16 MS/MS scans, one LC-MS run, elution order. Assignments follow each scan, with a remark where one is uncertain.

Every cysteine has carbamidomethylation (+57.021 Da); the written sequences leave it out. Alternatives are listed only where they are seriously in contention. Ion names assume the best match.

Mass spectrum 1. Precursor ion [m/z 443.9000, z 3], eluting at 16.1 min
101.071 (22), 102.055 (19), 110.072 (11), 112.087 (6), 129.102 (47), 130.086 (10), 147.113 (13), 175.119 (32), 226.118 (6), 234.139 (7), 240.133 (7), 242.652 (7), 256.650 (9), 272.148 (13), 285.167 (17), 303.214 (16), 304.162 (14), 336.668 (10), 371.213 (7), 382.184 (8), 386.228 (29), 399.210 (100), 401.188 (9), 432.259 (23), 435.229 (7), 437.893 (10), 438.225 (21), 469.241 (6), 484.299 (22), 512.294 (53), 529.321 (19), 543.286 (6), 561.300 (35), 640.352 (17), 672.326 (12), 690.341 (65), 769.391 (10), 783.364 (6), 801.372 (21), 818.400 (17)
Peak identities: y1 +R 175.12; y2 +E 304.16; y3 +K 432.26; y4 +E 561.30; y5 +E 690.34; y6 +Q 818.40; b2 +RQ 285.17; b3 +N 399.21; b4 +L 512.29; b4^2 256.65; b5 +Q 640.35; b6 +E 769.39; y4-H2O 543.29; y4-H2O^2 272.15; y5-H2O 672.33; y5-H2O^2 336.67; y6-NH3 801.37; y6-NH3^2 401.19; b3-NH3 382.18; a3 371.21; a4 484.30; parent-H2O^3 437.89; parent-NH3^3 438.23; immonium Q 101.07; immonium E 102.06; immonium R-NH3 112.09
First choice: RQNLQEEKER, probability 99%
Species: Mus musculus | Precursor neutral mass: 1328.678 Da

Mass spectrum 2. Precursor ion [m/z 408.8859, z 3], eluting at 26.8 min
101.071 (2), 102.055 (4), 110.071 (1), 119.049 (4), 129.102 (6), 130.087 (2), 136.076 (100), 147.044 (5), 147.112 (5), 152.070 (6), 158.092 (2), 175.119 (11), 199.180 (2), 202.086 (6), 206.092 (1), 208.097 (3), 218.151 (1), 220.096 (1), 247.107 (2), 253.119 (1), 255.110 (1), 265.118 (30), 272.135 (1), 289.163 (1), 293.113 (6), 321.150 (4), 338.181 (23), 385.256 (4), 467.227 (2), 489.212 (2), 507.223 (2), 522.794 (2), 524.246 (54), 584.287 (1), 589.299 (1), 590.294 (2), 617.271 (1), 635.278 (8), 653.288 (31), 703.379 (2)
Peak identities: y1 +R 175.12; y3 +PL 385.26; b2 +DR 272.14; b5 +PSQ 584.29; y1-NH3 158.09; b2-NH3 255.11; b4-NH3^2 220.10; immonium Q 101.07
First choice: DRPSQQQPLR, probability 90%
Species: Mus musculus | Precursor neutral mass: 1223.636 Da

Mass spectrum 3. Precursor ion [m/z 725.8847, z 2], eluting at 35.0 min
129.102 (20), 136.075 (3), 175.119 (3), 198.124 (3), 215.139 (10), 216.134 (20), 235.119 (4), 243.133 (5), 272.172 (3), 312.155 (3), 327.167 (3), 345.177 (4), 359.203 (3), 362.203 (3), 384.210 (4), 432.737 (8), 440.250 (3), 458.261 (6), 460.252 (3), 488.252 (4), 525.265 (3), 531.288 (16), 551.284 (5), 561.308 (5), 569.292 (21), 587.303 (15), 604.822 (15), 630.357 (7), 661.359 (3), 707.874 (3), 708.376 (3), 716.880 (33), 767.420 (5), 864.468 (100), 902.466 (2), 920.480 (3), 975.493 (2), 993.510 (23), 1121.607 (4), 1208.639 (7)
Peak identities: y1 +R 175.12; y2 +P 272.17; y3 +S 359.20; y4 +T 460.25; y5 +A 531.29; y6 +V 630.36; y7 +H 767.42; y7^2 384.21; y8 +P 864.47; y8^2 432.74; y9 +E 993.51; y10 +K 1121.61; y10^2 561.31; y11 +S 1208.64; y11^2 604.82; y12^2 +L 661.36; b2 +EL 243.13; b4 +SK 458.26; b5 +E 587.30; b8 +PHV 920.48; y9-H2O 975.49; y9-H2O^2 488.25; b3-H2O 312.16; b4-H2O 440.25; b5-H2O 569.29; b8-H2O 902.47; a2 215.14; parent-H2O^2 716.88; internal SK-H2O 198.12; internal SK 216.13; internal PH 235.12; internal SKE-H2O 327.17; internal SKE 345.18
First choice: ELSKEPHVATSPR, probability 99%
Species: Mus musculus | Precursor neutral mass: 1449.755 Da

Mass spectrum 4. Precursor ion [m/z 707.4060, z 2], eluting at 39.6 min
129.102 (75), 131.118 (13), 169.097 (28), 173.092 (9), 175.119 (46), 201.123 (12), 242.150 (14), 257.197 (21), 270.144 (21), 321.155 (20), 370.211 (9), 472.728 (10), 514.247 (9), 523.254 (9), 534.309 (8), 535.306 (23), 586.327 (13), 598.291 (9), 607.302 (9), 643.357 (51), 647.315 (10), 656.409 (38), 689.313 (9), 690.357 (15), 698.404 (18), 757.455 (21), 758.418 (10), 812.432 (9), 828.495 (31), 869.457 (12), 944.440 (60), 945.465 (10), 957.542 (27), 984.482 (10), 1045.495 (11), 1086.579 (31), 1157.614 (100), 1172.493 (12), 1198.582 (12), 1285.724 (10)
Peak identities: y1 +R 175.12; y6 656.41; y7 +T 757.46; y8 +A 828.50; y9 +E 957.54; y10 +E 1086.58; y11 +A 1157.61; y12 +K 1285.72; y12^2 643.36; b2 +KK 257.20; b5 +AEE 586.33; parent-H2O^2 698.40; internal AT 173.09; internal VT 201.12; internal ATP 270.14
First choice: KKAEEATPVTALR, probability 99%
Precursor neutral mass: 1412.797 Da

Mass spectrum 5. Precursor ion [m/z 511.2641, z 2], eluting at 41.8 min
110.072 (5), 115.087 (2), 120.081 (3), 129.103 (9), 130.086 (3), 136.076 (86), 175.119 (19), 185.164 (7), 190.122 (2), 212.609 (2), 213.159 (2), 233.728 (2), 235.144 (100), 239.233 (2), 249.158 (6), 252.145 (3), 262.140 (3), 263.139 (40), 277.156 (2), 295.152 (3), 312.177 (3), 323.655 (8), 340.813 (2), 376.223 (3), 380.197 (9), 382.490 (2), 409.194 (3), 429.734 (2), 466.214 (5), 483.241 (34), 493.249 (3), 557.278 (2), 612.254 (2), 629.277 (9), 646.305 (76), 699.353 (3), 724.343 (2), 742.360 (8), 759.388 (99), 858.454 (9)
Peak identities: y1 +R 175.12; y2 +H 312.18; y4 +GN 483.24; y5 +Y 646.31; y5^2 323.66; y6 +I 759.39; y6^2 380.20; y7 +V 858.45; y7^2 429.73; b2 +YV 263.14; b3 +I 376.22; y2-NH3 295.15; y3-NH3 409.19; y4-NH3 466.21; y5-NH3 629.28; y6-NH3 742.36; a2 235.14; internal VI-CO 185.16; internal VI 213.16; internal IY-CO 249.16; internal IY 277.16; immonium H 110.07; immonium Y 136.08
First choice: YVIYGNHR, probability 99%
Species: Mus musculus | Precursor neutral mass: 1020.514 Da

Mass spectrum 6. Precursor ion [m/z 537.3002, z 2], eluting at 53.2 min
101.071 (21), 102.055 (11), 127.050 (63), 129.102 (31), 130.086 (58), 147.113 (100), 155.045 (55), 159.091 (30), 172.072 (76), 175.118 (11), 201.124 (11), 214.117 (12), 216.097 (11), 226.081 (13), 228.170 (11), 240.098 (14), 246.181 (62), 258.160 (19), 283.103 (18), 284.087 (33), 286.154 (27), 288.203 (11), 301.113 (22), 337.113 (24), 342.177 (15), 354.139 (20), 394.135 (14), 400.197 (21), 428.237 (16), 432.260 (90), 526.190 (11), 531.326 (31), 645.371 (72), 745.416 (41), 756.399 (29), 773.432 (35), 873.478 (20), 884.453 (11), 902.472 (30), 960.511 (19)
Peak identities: y1 +R 175.12; y2 +L 288.20; y6 745.42; y7 +Q 873.48; y8 +S 960.51; b2 +LS 201.12; y7-H2O^2 428.24; immonium Q 101.07; immonium E 102.06
First choice: LSQSQEILR, probability 90%
Species: Mus musculus | Precursor neutral mass: 1072.586 Da
Likely interfering peptide: GNEQNVWVK, charge 2, m/z 537.27; its peaks: y1 147.11; b2 172.07; y2 246.18; b3 301.11; y3 432.26; y4 531.33; y5 645.37; y6 773.43; y7 902.47

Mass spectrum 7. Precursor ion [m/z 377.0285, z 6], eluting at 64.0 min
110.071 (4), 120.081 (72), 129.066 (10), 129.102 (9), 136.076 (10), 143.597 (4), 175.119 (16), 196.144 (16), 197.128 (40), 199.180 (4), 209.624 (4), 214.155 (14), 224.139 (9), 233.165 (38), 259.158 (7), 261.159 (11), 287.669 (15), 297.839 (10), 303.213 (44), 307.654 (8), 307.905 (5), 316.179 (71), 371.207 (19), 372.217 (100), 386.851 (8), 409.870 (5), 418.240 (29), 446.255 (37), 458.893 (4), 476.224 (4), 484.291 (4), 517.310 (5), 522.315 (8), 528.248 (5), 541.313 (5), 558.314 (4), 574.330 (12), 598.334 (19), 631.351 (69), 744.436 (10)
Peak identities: y1 +R 175.12; y4 +PHL 522.32; b9^3 386.85; immonium H 110.07; immonium F 120.08; immonium Y 136.08
First choice: SRHEEHERPPFVAYPHLR, probability 60%; else other, probability 40%
Precursor neutral mass: 2256.127 Da

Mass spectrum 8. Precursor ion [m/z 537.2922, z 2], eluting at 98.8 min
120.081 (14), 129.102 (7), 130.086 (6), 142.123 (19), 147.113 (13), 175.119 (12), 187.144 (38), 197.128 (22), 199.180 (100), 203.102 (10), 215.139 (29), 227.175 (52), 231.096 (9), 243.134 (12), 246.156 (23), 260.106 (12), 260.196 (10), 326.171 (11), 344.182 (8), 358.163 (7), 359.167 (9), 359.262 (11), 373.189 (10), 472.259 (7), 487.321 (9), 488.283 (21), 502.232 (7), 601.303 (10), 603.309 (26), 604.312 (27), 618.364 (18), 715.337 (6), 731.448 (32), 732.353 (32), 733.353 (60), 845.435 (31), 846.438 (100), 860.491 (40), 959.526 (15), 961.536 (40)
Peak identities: y1 +K 147.11; y2 +L 260.20; y1-H2O 129.10; y1-NH3 130.09; immonium F 120.08
First choice: FTIEWHLK, probability 60%; else KPCSLEIAR, probability 5%; else other, probability 35%
Precursor neutral mass: 1072.570 Da
Likely interfering peptide: ITELMQVLK, charge 2, m/z 537.81; its peaks: b2 215.14; b3 344.18; y3 359.26; y4 487.32; y5 618.36; y6 731.45; y7 860.49; y8 961.54

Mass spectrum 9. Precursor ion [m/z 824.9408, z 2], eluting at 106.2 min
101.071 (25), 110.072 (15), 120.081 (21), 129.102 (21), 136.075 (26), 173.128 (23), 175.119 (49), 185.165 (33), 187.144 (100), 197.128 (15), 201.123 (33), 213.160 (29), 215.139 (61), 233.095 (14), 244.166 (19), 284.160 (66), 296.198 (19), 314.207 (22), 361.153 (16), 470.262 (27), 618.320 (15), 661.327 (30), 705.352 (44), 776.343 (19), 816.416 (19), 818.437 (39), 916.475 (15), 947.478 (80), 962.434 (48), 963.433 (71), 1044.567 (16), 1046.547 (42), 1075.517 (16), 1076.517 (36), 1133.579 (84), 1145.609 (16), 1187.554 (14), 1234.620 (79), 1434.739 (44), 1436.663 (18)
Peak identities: y1 +R 175.12; y5 618.32; y6 +S 705.35; y7 +L 818.44; y8 +E 947.48; y9 +V 1046.55; y10 +S 1133.58; y11 +T 1234.62; y13 +SL 1434.74; b2 +TL 215.14; b2-H2O 197.13; b3-H2O 284.16; a2 187.14; internal LS-CO 173.13; internal LS 201.12
First choice: TLSLTSVELSENSLR, probability 99%
Species: Mus musculus | Precursor neutral mass: 1647.867 Da
Likely interfering peptide: LVTMQIWDTAGQER, charge 2, m/z 824.41; its peaks: b2 213.16; b3 314.21; y6 661.33; y8 962.43; y9 1075.52

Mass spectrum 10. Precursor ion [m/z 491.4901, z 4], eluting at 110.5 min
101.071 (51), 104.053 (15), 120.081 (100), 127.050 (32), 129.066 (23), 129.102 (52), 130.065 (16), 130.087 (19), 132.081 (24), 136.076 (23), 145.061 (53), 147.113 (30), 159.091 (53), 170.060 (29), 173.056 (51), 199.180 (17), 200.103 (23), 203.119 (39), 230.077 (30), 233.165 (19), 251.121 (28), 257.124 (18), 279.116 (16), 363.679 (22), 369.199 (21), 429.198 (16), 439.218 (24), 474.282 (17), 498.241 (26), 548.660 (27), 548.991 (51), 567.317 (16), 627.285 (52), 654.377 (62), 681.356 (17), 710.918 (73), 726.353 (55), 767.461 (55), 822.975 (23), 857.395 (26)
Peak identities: y3 +HGR 369.20; y4 +E 498.24; y5 +E 627.29; y6 +V 726.35; y6^2 363.68; y7 +M 857.40; y7^2 429.20; b4-H2O^2 257.12; immonium M 104.05; immonium F 120.08; immonium W 159.09
First choice: WTDKDSLLFMVEEHGR, probability 90%
Species: Mus musculus | Precursor neutral mass: 1961.931 Da

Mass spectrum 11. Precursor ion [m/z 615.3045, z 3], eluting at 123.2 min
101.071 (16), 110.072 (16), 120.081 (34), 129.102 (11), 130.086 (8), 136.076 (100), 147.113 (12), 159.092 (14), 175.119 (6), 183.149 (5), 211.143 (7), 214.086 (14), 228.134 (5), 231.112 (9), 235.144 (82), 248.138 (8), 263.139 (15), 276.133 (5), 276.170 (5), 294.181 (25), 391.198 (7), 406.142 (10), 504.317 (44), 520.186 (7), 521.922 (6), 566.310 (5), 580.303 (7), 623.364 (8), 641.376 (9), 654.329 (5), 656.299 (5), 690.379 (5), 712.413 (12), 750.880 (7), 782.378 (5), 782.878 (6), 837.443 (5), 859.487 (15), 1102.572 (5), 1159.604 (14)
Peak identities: y1 +K 147.11; y2 +F 294.18; y4 +PI 504.32; y5 +H 641.38; y6 +A 712.41; y7 +F 859.49; y9 +GW 1102.57; y10 +G 1159.60; y10^2 580.30; b2 +YV 263.14; b3 +Q 391.20; y1-H2O 129.10; y1-NH3 130.09; y2-H2O 276.17; y13-NH3^2 782.88; a2 235.14; internal PI-CO 183.15; internal PI 211.14; internal VQ 228.13; internal QF-CO 248.14; internal QF 276.13; immonium Q 101.07; immonium H 110.07; immonium F 120.08; immonium Y 136.08; immonium W 159.09
First choice: YVQFM(ox)GGWFAHPIFK, probability 99%
Species: Mus musculus | Precursor neutral mass: 1842.892 Da

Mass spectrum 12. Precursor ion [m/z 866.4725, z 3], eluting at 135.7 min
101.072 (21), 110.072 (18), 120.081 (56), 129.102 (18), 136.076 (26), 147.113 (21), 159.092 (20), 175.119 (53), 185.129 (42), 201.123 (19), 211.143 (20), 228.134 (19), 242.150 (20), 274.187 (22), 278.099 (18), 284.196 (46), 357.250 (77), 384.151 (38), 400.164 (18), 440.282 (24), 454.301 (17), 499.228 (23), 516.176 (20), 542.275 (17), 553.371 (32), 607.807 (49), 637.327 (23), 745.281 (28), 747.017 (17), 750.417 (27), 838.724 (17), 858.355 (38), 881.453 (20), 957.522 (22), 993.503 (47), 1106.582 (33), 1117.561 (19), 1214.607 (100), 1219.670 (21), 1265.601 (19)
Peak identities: y1 +K 147.11; y3 +PL 357.25; y8 957.52; y9 +C 1117.56; y10 +P 1214.61; y10^2 607.81; b2 +LA 185.13; b3 +V 284.20; b5 +IG 454.30; b6 +V 553.37; y1-H2O 129.10; internal TV 201.12; internal IP 211.14; internal VQ 228.13; internal LQ 242.15; internal PCEE 516.18; internal PCEETQ 745.28; immonium Q 101.07; immonium F 120.08
First choice: LAVIGVLQNFTVQPCEETQIPLK, probability 90%
Precursor neutral mass: 2596.396 Da
Likely interfering peptide: FDHVPLATPNGDILIQDLSFEVR, charge 3, m/z 866.12; its peaks: y1 175.12; y2 274.19; b3 400.16; b4 499.23; y5 637.33; y6 750.42; b8 881.45; y8 993.50; y9 1106.58; y10 1219.67

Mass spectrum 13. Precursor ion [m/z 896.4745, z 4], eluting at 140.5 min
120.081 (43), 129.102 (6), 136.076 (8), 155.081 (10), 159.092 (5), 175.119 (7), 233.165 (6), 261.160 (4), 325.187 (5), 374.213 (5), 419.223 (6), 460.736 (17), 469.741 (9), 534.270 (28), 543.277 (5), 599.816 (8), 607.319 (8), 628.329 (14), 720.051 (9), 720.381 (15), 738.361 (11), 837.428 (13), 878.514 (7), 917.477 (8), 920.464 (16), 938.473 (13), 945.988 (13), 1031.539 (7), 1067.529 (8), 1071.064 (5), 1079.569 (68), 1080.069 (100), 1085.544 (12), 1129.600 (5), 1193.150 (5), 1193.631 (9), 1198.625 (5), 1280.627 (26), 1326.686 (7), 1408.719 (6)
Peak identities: y1 +R 175.12; y3 +AQ 374.21; y10 1280.63; y11 +K 1408.72; y15^2 917.48; y16^2 +G 945.99; y19^2 +PGI 1079.57; y19^3 720.05; b5 607.32; b6 +M 738.36; b7 +V 837.43; b7^2 419.22; b8 +T 938.47; b8^2 469.74; b9 +F 1085.54; b9^2 543.28; b10 +I 1198.63; b10^2 599.82; b11^2 +G 628.33; b12 +A 1326.69; y19-NH3^2 1071.06; b8-H2O 920.46; b8-H2O^2 460.74; b9-H2O 1067.53; b9-H2O^2 534.27; internal PG 155.08; internal FI-CO 233.17; internal FI 261.16; internal GAVP 325.19; immonium F 120.08; immonium Y 136.08; y19^3 M+1 720.38; y19^2 M+1 1080.07
First choice: HIVEQMVTFIGAVPGIGPSLQKPFQEYLEAQR, probability 90%
Species: Mus musculus | Precursor neutral mass: 3581.869 Da

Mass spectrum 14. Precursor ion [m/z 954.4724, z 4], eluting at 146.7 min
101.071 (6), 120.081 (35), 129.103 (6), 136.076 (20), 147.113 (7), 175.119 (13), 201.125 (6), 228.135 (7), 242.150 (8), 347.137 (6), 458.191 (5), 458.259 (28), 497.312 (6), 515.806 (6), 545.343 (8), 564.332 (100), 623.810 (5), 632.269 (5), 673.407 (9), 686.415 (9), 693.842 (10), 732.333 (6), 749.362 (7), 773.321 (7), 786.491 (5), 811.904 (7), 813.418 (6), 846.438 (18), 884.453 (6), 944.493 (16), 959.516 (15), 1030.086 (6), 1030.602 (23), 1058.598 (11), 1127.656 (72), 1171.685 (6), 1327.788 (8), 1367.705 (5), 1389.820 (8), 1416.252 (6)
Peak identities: y1 +R 175.12; y5 545.34; y6 +Q 673.41; y7 +L 786.49; y9 +PF 1030.60; y9^2 515.81; y10 +P 1127.66; y10^2 564.33; y12 +SL 1327.79; b6-H2O 632.27; b7-NH3 732.33; internal VT 201.13; internal QL 242.15; immonium Q 101.07; immonium F 120.08; immonium Y 136.08
First choice: SDVNSFVTECEPSELFQLQNYSLPPFLQAVLSR, probability 60%; else other, probability 40%
Precursor neutral mass: 3813.860 Da

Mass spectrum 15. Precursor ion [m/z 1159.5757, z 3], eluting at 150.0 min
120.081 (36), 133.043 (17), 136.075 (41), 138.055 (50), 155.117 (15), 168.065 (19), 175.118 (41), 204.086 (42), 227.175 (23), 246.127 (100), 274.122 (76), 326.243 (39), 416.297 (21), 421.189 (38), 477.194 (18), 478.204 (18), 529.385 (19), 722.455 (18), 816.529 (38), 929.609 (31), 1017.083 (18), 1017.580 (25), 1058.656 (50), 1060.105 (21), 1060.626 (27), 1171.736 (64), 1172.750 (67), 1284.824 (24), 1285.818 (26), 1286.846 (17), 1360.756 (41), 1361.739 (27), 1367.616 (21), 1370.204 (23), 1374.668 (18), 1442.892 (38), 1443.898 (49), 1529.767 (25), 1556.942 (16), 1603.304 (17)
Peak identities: y1 +R 175.12; y3 +IK 416.30; y4 +I 529.39; y7 +SSL 816.53; y8 +L 929.61; y9 +E 1058.66; y10 +L 1171.74; y11 +I 1284.82; y13 +SA 1442.89; y19^2 1060.11; b2 +CL 274.12; b3 +F 421.19; b4 +G 478.20; a1 133.04; a2 246.13; internal IL 227.18; internal PSEY 477.19; immonium F 120.08; immonium Y 136.08; y11 M+1 1285.82; y13 M+1 1443.90
First choice: CLFGFDSNCQESPSEYISAILELSSLIIKR, probability 90%
Species: Mus musculus | Precursor neutral mass: 3475.705 Da

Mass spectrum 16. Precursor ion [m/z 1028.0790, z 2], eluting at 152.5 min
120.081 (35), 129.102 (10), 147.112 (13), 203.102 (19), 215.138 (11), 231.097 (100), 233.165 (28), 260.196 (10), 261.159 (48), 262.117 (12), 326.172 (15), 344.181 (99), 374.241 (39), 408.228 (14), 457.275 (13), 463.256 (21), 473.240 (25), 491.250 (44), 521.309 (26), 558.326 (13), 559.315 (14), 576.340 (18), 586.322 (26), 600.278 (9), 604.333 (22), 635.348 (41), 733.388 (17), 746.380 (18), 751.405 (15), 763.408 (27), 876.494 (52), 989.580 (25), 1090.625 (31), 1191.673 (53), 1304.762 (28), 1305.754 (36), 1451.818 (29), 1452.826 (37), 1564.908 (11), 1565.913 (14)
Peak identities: y1 +K 147.11; y2 +L 260.20; y3 +N 374.24; y4 +F 521.31; y5 +N 635.35; y6 +Q 763.41; y7 +L 876.49; y8 +I 989.58; y9 +T 1090.63; y10 +T 1191.67; y11 +L 1304.76; y12 +F 1451.82; y13 +L 1564.91; b2 +TE 231.10; b3 +L 344.18; b4 +F 491.25; b5 +L 604.33; b6 +F 751.41; y1-H2O 129.10; y6-NH3 746.38; b3-H2O 326.17; b4-H2O 473.24; b5-H2O 586.32; b6-H2O 733.39; a2 203.10; a4 463.26; a5 576.34; internal LT 215.14; internal LF-CO 233.17; internal LF 261.16; internal NF 262.12; internal FLF 408.23; immonium F 120.08; y12 M+1 1452.83; y13 M+1 1565.91
First choice: TELFLFLTTILQNFNLK, probability 99%
Species: Mus musculus | Precursor neutral mass: 2054.143 Da

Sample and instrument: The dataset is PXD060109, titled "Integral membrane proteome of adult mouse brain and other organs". organism=Mus musculus. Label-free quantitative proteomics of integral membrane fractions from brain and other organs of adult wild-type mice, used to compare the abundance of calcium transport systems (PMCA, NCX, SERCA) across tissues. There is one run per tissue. Conditions of this sample: genotype: wild type; material: intestine; extract: integral membrane fraction (carbonate-extracted); time: adult. Cleavage enzyme: trypsin.